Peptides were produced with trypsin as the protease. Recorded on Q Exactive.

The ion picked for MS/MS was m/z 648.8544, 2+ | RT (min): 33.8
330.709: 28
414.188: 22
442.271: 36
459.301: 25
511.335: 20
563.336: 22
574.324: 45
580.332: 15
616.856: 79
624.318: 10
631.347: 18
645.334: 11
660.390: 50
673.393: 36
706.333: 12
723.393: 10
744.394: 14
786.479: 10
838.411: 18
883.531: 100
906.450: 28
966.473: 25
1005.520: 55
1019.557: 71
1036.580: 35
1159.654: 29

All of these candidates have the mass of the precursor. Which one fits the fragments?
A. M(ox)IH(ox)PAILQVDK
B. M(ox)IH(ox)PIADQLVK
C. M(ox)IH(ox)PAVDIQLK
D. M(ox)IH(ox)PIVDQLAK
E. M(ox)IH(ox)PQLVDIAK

Candidate D.

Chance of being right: 0.90
Peak identities:
y4	459.301
y5	574.324
y6	673.393
y7	786.479
y8	883.531
y8²⁺	442.271
y9	1036.580
b3	414.188
b5	624.318
b6	723.393
b7	838.411
b8	966.473
y9-NH3	1019.557
p-CH4SO²⁺	616.856